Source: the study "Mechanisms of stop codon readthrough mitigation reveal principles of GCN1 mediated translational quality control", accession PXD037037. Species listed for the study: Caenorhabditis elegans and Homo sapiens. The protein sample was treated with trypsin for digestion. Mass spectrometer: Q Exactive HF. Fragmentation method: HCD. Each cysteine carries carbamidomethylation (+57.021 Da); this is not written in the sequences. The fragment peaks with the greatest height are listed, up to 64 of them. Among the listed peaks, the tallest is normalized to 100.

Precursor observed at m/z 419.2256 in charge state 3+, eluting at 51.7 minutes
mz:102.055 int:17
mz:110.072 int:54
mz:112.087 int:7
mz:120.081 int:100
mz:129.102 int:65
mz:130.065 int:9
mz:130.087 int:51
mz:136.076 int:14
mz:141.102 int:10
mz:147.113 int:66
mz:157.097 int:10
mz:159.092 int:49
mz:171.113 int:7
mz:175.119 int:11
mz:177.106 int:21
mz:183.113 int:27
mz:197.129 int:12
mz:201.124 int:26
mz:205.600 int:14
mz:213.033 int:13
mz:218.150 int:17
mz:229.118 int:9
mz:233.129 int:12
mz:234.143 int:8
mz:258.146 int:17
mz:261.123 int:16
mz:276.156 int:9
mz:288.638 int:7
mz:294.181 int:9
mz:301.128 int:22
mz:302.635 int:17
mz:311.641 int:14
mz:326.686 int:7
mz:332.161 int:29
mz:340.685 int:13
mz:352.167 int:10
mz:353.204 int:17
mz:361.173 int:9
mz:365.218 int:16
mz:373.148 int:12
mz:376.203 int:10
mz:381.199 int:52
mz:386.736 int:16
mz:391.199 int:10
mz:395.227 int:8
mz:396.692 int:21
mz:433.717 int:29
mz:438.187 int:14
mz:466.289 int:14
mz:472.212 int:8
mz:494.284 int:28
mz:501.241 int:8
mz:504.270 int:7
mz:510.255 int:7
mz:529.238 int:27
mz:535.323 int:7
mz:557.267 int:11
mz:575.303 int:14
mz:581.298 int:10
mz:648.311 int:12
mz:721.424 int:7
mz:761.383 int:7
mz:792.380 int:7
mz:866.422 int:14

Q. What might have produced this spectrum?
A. HYHPSVAVFAK
Confidence: 99%

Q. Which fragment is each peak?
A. 110.072 [immonium H], 120.081 [immonium F], 129.102 [y1-H2O], 130.087 [y1-NH3], 136.076 [immonium Y], 147.113 [y1], 171.113 [int VA], 183.113 [y3^2+], 201.124 [y2-NH3], 218.150 [y2], 258.146 [int SVA], 301.128 [b2], 302.635 [b5-H2O^2+], 311.641 [b5^2+], 352.167 [b6-H2O^2+], 361.173 [b6^2+], 365.218 [y3], 396.692 [b7^2+], 438.187 [b3], 535.323 [y5], 721.424 [y7], 792.380 [b7]
Probably co-isolated: REEGGFADTFK (3+, m/z 419.54): 294.181 [y2], 395.227 [y3], 472.212 [b4], 510.255 [y4], 529.238 [b5]